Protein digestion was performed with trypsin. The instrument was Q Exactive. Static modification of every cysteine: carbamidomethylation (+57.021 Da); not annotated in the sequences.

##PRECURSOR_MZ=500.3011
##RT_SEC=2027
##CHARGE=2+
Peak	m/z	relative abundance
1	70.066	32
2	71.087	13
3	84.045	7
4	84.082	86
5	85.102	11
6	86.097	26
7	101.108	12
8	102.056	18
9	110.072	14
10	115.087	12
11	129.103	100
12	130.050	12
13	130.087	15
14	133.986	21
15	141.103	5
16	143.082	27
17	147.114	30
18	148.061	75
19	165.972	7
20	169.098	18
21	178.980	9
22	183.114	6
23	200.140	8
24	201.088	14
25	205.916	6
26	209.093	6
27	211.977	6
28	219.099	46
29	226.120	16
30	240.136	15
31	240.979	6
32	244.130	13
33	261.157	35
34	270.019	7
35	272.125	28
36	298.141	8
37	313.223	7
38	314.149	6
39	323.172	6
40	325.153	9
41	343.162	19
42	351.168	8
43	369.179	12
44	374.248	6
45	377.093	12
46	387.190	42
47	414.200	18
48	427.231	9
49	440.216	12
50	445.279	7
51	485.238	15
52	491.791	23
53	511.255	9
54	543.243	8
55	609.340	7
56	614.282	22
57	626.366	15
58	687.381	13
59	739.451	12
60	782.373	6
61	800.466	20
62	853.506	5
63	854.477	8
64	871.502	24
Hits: {"KALNQAINK": "99%"}
Modified residues: none
Chemical formula: C43H78N14O13
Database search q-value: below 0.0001
Fragment annotation:
* 84.05 = imm(Q-NH3)
* 84.08 = imm(K-NH3)
* 86.10 = imm(L/I)
* 101.11 = a1
* 129.10 = y1-H2O
* 130.09 = y1-NH3
* 147.11 = y1
* 183.11 = b2-NH3
* 200.14 = b2
* 244.13 = y2-NH3
* 261.16 = y2
* 313.22 = b3
* 314.15 = NQA internal
* 427.23 = ALNQ internal
* 445.28 = y4
* 491.79 = precursor-NH3 2+
* 609.34 = b6-NH3
* 626.37 = b6
* 687.38 = y6
* 739.45 = b7
* 800.47 = y7
* 854.48 = y8-NH3
* 871.50 = y8
Another precursor seems to contribute: AAEAAAEPAAE, 2+, precursor 500.73. Ions: b2 143.08, y1 148.06, y2 219.10, b3 272.13, b4 343.16, y4 387.19, b5 414.20, b6 485.24, b7 614.28, b9 782.37